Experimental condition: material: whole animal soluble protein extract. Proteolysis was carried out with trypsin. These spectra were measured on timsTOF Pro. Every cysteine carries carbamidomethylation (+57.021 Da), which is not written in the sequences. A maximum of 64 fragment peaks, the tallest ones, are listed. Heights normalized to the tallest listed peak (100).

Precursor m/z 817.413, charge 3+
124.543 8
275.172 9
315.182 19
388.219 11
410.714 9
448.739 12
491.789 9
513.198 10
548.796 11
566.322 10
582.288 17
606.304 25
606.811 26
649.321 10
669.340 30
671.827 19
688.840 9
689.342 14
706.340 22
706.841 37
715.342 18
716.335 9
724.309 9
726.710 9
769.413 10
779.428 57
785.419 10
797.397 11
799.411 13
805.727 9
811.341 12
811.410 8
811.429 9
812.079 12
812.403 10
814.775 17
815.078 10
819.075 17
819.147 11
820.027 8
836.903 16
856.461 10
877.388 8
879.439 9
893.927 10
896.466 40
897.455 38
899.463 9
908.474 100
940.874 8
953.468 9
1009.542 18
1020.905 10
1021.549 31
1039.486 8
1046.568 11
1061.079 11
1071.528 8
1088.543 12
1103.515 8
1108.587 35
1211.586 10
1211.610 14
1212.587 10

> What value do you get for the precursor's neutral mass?
The m/z less the proton mass (1.00728), all multiplied by 3, is 2449.217 Da.

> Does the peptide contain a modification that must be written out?
No, nothing to report.

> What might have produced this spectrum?
KWPGAEVQISDMSLEDYILGAK
Confidence: 0.98
Also possible: none found

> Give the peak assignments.
275.172 y3
315.182 b2
448.739 b8++
548.796 b10++
582.288 internal PGAEVQ
606.304 b11++
606.811 b11++ isotope
669.340 b6
671.827 b12++
706.340 b13-H2O++
706.841 b13-NH3++
715.342 b13++
779.428 y7
811.410 p-H2O+++
879.439 b8-NH3
893.927 b16++
896.466 b8
908.474 y8
1009.542 b9
1021.549 y9
1088.543 b19++
1108.587 y10
1211.610 b11